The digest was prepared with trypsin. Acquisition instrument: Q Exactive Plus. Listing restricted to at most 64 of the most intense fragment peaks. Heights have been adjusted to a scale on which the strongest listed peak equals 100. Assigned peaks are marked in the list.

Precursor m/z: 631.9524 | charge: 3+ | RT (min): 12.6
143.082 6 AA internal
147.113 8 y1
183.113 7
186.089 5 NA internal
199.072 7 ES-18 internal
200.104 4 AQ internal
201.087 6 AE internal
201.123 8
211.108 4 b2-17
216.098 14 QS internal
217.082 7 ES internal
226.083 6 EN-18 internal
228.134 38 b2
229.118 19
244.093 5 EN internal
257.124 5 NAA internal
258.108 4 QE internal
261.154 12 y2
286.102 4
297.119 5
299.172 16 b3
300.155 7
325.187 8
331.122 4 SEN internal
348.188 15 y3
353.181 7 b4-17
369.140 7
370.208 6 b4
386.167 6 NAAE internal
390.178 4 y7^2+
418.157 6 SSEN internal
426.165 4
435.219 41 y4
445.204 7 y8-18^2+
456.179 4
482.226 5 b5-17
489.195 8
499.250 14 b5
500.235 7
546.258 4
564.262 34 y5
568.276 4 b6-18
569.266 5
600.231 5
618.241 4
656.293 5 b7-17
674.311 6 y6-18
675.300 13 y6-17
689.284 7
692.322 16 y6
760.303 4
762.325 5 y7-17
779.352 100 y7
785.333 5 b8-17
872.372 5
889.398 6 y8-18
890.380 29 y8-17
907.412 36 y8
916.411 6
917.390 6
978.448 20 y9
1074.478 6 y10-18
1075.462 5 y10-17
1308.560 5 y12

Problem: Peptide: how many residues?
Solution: Peptide length = 18 residues.

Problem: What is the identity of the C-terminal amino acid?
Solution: Lysine [K].

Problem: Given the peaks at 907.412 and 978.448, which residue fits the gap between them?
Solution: The residue matching the gap of 71.036 is alanine (A), residue mass 71.037.

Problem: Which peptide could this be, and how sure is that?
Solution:
1) LNAAESSENAQSQESSNK - 99%